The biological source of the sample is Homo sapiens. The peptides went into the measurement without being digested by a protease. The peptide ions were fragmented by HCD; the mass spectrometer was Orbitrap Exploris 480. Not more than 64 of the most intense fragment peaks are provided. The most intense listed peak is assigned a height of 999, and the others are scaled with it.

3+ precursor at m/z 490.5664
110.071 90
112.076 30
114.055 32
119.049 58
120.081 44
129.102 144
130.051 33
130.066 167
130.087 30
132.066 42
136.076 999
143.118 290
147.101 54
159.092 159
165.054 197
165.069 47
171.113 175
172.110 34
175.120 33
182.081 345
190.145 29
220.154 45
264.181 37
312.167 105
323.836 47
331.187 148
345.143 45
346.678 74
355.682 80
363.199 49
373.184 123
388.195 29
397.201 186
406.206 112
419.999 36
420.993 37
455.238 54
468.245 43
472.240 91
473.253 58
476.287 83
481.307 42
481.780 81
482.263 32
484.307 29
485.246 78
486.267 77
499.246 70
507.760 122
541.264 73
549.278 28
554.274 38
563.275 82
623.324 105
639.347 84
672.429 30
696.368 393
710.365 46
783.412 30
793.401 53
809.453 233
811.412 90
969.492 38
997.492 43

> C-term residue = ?
Y = tyrosine.

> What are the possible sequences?
RTDLHSTWQYY
Reliability: 99%

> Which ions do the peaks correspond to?
110.071 immonium H | 136.076 immonium Y | 159.092 immonium W | 182.081 y1 | 312.167 b5^2 | 345.143 y2 | 346.678 b6-H2O^2 | 355.682 b6^2 | 373.184 b3 | 397.201 b7-H2O^2 | 406.206 b7^2 | 486.267 b4 | 499.246 b8^2 | 554.274 b9-H2O^2 | 563.275 b9^2 | 623.324 b5 | 710.365 b6 | 783.412 a7 | 793.401 b7-H2O | 811.412 b7 | 969.492 a8 | 997.492 b8

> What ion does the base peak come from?
The peak at m/z 136.076 is the ion immonium Y, which here means the immonium ion of tyrosine.

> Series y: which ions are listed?
y1 and y2.